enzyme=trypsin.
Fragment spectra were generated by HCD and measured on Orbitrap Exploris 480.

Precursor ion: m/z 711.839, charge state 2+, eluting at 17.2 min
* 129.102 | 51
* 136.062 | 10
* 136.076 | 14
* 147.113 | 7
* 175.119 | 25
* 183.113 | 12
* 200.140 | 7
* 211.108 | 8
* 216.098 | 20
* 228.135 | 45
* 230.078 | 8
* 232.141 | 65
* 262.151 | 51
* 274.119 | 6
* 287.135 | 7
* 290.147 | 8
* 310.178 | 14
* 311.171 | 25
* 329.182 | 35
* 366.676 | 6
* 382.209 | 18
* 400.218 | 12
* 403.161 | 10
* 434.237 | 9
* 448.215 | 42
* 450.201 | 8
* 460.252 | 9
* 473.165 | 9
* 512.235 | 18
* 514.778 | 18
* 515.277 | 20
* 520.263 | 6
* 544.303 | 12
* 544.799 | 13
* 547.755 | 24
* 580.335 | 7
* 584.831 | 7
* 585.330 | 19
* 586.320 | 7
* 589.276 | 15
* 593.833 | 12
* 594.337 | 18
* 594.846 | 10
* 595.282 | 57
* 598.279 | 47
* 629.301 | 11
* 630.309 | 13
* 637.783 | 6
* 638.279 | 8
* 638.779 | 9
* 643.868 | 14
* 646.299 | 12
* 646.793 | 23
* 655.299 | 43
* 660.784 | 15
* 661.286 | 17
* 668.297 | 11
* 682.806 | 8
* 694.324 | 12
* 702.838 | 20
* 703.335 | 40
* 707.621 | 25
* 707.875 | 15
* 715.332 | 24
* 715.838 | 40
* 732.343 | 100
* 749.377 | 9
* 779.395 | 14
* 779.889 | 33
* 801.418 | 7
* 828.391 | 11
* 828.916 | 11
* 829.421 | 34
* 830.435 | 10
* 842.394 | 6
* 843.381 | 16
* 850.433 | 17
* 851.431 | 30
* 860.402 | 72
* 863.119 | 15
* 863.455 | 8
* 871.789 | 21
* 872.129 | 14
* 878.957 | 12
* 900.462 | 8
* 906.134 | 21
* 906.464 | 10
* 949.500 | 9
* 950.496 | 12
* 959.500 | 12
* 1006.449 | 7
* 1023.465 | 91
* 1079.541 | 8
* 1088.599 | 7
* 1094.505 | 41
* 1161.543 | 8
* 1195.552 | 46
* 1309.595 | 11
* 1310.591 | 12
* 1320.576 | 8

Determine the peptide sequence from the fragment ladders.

The precursor ion at m/z 711.839 carries charge 2+, so its neutral mass is 1421.663 Da.

For the y series, read from the C-terminus and start from water plus a proton (19.018):
y1 175.119: +156.101 = R
y2 262.151: +87.032 = S
y? 448.215: +186.064 = possibly W, or A + D, or E + G
y? 595.282: +147.067 = F
y? 732.343: +137.061 = H
y? 860.402: +128.059 = Q
y? 1023.465: +163.063 = Y
y? 1094.505: +71.040 = A
y? 1195.552: +101.047 = T
y? 1309.595: +114.043 = N
Whole peptide (MH+) minus the last y ion: 113.08 = L/I

Starting from a proton (1.007), the b series reads from the N-terminus:
b2 228.135: +227.128 = possibly A + R, or L/I + N, or Q + V
b3 329.182: +101.047 = T
b4 400.218: +71.036 = A
b? 1161.543: +761.325 = a gap (residues unknown)
Subtract the last b ion from the whole peptide (MH+, less water): 243.12 = possibly D + K, or G + W, or R + S

Result: LNTAYQHF[gap 186.064]SR, incomplete where a mass is shown. Mass does not tell L from I, so L stands for either.

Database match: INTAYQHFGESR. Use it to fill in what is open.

Gap 186.064 -> GE (186.064)
Whole peptide: calculated 1421.669 Da, measured 1421.663.

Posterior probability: 90%
Marked peaks:
175.119  y1
262.151  y2
448.215  y4
595.282  y5
732.343  y6
366.676  y6 2+
860.402  y7
1023.465  y8
512.235  y8 2+
1094.505  y9
547.755  y9 2+
1195.552  y10
598.279  y10 2+
1309.595  y11
655.299  y11 2+
228.135  b2
329.182  b3
400.218  b4
1161.543  b10
842.394  y7-H2O
843.381  y7-NH3
589.276  y10-H2O 2+
646.299  y11-H2O 2+
646.793  y11-NH3 2+
211.108  b2-NH3
311.171  b3-H2O
382.209  b4-H2O
200.140  a2
702.838  parent-H2O 2+
703.335  parent-NH3 2+
216.098  int NT
287.135  int NTA
450.201  int NTAY
136.076  imm(Y)
1310.591  y11 iso1